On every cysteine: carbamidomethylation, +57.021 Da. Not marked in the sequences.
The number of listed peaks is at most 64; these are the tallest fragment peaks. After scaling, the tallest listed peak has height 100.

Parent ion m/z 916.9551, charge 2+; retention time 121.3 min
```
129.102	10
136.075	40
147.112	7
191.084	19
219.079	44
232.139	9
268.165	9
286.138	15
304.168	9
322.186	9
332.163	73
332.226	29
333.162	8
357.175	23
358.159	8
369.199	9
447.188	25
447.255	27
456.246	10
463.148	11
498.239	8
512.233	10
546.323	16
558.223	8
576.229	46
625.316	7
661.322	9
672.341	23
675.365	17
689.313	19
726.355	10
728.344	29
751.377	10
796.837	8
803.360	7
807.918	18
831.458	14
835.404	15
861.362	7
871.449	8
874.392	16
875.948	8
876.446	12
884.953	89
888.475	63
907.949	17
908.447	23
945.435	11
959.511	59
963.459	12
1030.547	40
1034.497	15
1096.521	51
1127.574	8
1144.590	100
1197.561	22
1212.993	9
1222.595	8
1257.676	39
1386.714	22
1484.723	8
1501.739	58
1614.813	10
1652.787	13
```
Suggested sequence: M[+15.9949]AIDEINAAGGVEVDGKK (0.99)
Mods: oxidation on M1 | Theoretical neutral mass: 1831.8986 Da | Error: -1.6 ppm | Intensity explained: 75% | Backbone bonds with an ion: 14 of 17 | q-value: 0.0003 | Precursor neutral mass: 1831.896 Da | Order taken from the database: M1-A2, G11-V12, G16-K17
Peak identities:
129.102  y1-H2O+
147.112  y1+
191.084  a2+
219.079  b2+
268.165  b3-CH4SO+
286.138  internal-GVE
304.168  a3+
332.163  b3+
332.226  y3+
357.175  internal-EIN
358.159  internal-IDE
447.188  b4+
447.255  y4+
512.233  b5-CH4SO+
546.323  y5+
558.223  b5-H2O+
576.229  b5+
625.316  b6-CH4SO+
661.322  a6+
675.365  y6+
689.313  b6+
751.377  y15++
803.360  b7+
807.918  y16++
831.458  y8+
871.449  y9-NH3+
874.392  b8+
884.953  p-CH4SO++
888.475  y9+
907.949  p-H2O++
908.447  p-NH3++
945.435  b9+
959.511  y10+
1030.547  y11+
1127.574  y12-NH3+
1144.590  y12+
1257.676  y13+
1386.714  y14+
1484.723  y15-NH3+
1501.739  y15+
1614.813  y16+

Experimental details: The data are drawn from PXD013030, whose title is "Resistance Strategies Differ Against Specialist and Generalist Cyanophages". Experimental condition: organism: Synechococcus; treatment: cyanophage infection. Proteins were cut into peptides with trypsin. Mass spectrometer Q Exactive, fragmentation HCD.